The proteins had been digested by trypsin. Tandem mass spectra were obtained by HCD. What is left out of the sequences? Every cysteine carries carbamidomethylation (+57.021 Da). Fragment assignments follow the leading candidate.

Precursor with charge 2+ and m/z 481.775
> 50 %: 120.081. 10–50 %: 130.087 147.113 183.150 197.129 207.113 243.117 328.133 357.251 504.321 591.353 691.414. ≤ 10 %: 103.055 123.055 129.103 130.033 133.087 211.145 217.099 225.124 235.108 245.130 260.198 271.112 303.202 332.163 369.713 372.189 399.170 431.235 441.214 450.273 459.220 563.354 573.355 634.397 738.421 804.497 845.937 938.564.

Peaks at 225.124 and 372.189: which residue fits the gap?
With a residue mass of 147.068, phenylalanine (F) matches the gap of 147.065.

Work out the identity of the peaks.
y1 = 147.11 | y2 = 260.20 | y3 = 357.25 | y4 = 504.32 | y5 = 591.35 | y6 = 738.42 | y6++ = 369.71 | b2 = 225.12 | b3 = 372.19 | b4 = 459.22 | y1-H2O = 129.10 | y1-NH3 = 130.09 | b2-H2O = 207.11 | b4-H2O = 441.21 | a2 = 197.13 | internal PI-CO = 183.15 | internal PI = 211.15 | internal FS-H2O = 217.10 | internal FS = 235.11 | internal FP = 245.13 | internal SFP = 332.16 | immonium F = 120.08

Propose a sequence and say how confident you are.
[Gln->pyro-Glu]-QLFSFPIK
Confidence in the match: near certain